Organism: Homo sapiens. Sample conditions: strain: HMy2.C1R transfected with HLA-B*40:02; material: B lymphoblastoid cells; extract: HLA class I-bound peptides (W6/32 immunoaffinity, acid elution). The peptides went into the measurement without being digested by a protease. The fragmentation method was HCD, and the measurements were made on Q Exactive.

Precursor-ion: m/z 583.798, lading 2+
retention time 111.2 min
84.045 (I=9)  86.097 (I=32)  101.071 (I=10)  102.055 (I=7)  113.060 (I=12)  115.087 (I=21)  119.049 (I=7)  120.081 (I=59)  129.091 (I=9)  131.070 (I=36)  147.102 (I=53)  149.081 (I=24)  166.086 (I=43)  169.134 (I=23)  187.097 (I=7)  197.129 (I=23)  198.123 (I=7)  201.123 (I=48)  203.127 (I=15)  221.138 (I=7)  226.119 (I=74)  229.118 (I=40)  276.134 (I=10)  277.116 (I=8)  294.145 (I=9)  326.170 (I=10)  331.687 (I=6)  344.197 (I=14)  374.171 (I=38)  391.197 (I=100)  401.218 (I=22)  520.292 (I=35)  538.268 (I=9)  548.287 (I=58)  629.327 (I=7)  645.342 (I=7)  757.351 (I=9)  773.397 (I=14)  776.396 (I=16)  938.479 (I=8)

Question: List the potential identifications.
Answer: VEPVFGFPQF
Certainty: near certain, 99%
Alternative assignments: n/a

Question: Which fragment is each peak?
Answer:
- imm(E-H2O), 84.045
- imm(Q), 101.071
- imm(E), 102.055
- imm(F), 120.081
- y1, 166.086
- internal PV-CO, 169.134
- internal PV, 197.129
- internal PQ-CO, 198.123
- a2, 201.123
- internal PQ, 226.119
- b2, 229.118
- y2-H2O, 276.134
- y2-NH3, 277.116
- y2, 294.145
- b3, 326.170
- internal PVF, 344.197
- y3-NH3, 374.171
- y3, 391.197
- internal PVFG, 401.218
- y4, 538.268
- internal PVFGF, 548.287
- b6, 629.327
- internal PVFGFP, 645.342
- b7, 776.396
- y8, 938.479

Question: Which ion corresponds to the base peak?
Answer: The ion at m/z 391.197 is y3, corresponding to the last 3 residues (PQF), charge 1+.

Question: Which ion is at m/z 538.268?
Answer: You are looking at y4 at m/z 538.268, which corresponds to the last 4 residues (FPQF), charge 1+.